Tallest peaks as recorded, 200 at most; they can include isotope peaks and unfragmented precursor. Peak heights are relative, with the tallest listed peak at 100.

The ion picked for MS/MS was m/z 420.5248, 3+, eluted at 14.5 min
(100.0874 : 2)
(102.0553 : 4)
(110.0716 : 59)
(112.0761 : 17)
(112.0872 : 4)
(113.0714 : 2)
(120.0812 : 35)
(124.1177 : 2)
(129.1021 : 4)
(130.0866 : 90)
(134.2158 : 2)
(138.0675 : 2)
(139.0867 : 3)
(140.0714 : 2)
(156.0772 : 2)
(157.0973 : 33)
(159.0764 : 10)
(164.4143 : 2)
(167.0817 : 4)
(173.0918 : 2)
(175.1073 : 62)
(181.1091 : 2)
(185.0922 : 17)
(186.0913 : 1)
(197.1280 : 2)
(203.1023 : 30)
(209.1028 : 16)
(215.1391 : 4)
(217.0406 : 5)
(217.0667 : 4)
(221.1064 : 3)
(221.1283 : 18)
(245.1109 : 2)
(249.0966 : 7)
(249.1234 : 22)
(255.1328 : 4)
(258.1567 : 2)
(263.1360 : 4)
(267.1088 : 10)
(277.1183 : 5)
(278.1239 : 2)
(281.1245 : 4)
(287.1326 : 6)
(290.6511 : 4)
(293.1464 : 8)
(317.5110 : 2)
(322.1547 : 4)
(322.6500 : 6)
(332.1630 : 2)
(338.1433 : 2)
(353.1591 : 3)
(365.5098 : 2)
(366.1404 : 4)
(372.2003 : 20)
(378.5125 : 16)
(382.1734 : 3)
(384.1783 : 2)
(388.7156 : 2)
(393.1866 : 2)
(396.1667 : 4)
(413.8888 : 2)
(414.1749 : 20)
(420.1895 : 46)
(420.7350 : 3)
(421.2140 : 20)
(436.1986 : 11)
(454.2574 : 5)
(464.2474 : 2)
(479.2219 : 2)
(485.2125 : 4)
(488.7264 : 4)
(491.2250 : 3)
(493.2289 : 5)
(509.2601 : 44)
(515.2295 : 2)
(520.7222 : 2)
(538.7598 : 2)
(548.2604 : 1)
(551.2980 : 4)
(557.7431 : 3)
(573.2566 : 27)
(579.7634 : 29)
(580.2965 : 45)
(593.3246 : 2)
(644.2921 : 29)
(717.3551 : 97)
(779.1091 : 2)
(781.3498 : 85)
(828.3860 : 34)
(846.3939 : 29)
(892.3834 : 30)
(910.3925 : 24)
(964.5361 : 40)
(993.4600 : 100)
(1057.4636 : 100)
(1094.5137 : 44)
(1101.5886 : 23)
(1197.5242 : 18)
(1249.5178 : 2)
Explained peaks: 1057.4636: y8 | 993.4600: y8-64 | 717.3551: y6-64 | 781.3498: y6 | 175.1073: a2 | 110.0716: Imm-H | 580.2965: y5-64 | 509.2601: y4-64 | 1094.5137: y9-64 | 120.0812: Imm-F | 203.1023: b2 | 892.3834: y7-18 | 644.2921: y5 | 846.3939: y7-64 | 579.7634: y9^2 | 573.2566: y4 | 910.3925: y7 | 372.2003: y3-64 | 414.1749: int. FEH | 185.0922: b2-18 | 436.1986: y3 | 287.1326: y4^2 | 322.6500: y5^2 | 485.2125: int. FEHA | 112.0872: Imm-R-17 | 396.1667: int. FEH-18 | 290.6511: y5-64^2 | 322.1547: y2 | 102.0553: Imm-E | 255.1328: y4-64^2 | 353.1591: y8^3 | 332.1630: b3-18 | 520.7222: y8-17^2 | 479.2219: b4 | 338.1433: int. EHA | 258.1567: y2-64
Candidates:
- TTFEHAHNM[Oxidation]R, 0.99
Formula: C52H78N18O17S
Theoretical neutral mass: 1258.5513 Da
Mass error: +1.0 ppm
Bond coverage: 8 of 9
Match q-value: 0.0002
Protein match: Elongation factor 2 (EEF2, P13639)
Residues: 486-495

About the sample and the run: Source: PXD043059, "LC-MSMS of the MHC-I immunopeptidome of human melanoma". The sample was sourced from Homo sapiens. Protease treatment was omitted before the peptides were measured. The instrument used was orbitrap.